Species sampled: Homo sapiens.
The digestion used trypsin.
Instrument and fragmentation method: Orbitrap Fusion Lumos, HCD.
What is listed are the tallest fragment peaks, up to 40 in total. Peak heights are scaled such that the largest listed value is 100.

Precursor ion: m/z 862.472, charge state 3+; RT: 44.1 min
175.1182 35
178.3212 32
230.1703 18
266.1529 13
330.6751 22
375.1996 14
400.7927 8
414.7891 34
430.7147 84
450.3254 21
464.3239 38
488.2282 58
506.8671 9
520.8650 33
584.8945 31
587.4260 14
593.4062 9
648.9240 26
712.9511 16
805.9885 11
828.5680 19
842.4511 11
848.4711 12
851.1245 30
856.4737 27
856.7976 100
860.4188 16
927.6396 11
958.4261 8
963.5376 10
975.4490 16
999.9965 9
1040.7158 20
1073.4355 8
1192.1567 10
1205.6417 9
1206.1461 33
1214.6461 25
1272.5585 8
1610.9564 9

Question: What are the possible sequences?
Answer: [TMT6plex]-K[TMT6plex]IQVLQQQADDAEERAER 99%

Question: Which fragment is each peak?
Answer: 175.1182 is y1, 230.1703 is whole tag, 266.1529 is y4^2, 330.6751 is y5^2, 375.1996 is y3, 414.7891 is b3^2, 430.7147 is y7^2, 464.3239 is b4^2, 488.2282 is y8^2, 520.8650 is b5^2, 584.8945 is b6^2, 587.4260 is b1, 648.9240 is b7^2, 712.9511 is b8^2, 805.9885 is b10^2, 828.5680 is b3, 856.4737 is precursor-18^3, 856.7976 is precursor-17^3, 860.4188 is y7, 927.6396 is b4, 958.4261 is y8-17, 963.5376 is b13^2, 975.4490 is y8, 999.9965 is y17^2, 1040.7158 is b5, 1206.1461 is b17^2, 1610.9564 is b10